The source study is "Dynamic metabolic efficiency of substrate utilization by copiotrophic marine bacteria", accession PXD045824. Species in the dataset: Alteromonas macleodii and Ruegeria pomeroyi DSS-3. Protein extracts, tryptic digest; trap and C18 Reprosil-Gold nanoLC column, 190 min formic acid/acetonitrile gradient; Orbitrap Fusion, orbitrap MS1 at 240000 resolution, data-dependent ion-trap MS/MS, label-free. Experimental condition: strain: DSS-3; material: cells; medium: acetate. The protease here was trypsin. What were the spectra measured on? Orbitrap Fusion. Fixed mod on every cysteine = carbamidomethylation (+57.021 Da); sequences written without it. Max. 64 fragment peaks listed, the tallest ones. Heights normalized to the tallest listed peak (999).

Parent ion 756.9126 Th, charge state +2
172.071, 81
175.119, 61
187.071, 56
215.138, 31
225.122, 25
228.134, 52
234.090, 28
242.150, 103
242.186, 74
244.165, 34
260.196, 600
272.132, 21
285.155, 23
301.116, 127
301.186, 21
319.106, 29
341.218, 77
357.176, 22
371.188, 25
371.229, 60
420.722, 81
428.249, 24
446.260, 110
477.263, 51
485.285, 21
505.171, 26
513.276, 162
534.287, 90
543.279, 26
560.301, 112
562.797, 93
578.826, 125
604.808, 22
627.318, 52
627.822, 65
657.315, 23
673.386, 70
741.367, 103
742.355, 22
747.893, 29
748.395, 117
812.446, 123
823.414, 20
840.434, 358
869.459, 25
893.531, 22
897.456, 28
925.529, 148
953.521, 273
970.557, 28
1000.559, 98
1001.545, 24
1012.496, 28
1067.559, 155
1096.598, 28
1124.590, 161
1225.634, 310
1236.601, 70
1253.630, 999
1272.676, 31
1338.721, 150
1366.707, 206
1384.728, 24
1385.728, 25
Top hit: IQDRPMVINGEIK, secure, 99%
Molecular formula: C65H113N19O20S; Precursor error: -1.6 ppm; Backbone bonds with an ion: 10 of 12; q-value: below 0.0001; Protein's organism: Ruegeria pomeroyi
Peak assignments: 260.20 [y2], 446.26 [y4], 560.30 [y5], 673.39 [y6], 1000.56 [y9], 578.83 [y10^2], 242.15 [b2], 357.18 [b3], 513.28 [b4], 741.37 [b6], 371.19 [b6^2], 840.43 [b7], 420.72 [b7^2], 953.52 [b8], 477.26 [b8^2], 1067.56 [b9], 534.29 [b9^2], 1124.59 [b10], 562.80 [b10^2], 1253.63 [b11], 627.32 [b11^2], 1366.71 [b12], 242.19 [y2-H2O], 371.23 [y3-H2O], 428.25 [y4-H2O], 543.28 [y5-NH3], 627.82 [y11-NH3^2], 225.12 [b2-NH3], 823.41 [b7-NH3], 1236.60 [b11-NH3], 485.29 [a4], 812.45 [a7], 925.53 [a8], 1225.63 [a11], 1338.72 [a12], 748.40 [precursor-NH3^2], 172.07 [internal-NG], 187.07 [internal-GE], 228.13 [internal-IN], 285.16 [internal-ING], 301.12 [internal-NGE]